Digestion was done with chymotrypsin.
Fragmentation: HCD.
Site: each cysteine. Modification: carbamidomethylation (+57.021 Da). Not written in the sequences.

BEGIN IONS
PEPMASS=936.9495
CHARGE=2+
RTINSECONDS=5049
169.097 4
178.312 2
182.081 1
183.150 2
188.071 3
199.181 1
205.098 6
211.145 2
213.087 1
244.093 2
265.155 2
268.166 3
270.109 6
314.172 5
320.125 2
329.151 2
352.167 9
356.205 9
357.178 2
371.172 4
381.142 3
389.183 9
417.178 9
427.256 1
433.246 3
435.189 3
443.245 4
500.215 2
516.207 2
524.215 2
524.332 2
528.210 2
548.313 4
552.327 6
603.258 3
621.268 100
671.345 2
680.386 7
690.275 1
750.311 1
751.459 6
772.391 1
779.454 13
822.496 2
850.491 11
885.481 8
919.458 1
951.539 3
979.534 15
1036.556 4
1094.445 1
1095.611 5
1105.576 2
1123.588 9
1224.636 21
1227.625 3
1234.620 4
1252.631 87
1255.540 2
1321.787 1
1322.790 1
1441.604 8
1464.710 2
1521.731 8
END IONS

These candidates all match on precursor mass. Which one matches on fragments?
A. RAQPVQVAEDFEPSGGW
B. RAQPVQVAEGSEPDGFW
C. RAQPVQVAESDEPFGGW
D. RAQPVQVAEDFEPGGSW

Option: B; peptide: RAQPVQVAEGSEPDGFW. How many b and y ions does each candidate match? 8 for A, 17 for B, 8 for C and 8 for D.

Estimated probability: 0.99
Peak identities: 205.10 [y1] | 352.17 [y2] | 524.22 [y4] | 621.27 [y5] | 750.31 [y6] | 1094.45 [y10] | 356.21 [b3] | 552.33 [b5] | 680.39 [b6] | 779.45 [b7] | 850.49 [b8] | 979.53 [b9] | 1036.56 [b10] | 1123.59 [b11] | 1252.63 [b12] | 1464.71 [b14] | 1521.73 [b15] | 603.26 [y5-H2O] | 1105.58 [b11-H2O] | 1234.62 [b12-H2O] | 524.33 [a5] | 751.46 [a7] | 822.50 [a8] | 951.54 [a9] | 1224.64 [a12] | 213.09 [int. PD] | 270.11 [int. PDG] | 320.13 [int. DGF] | 357.18 [int. VAEG] | 417.18 [int. PDGF]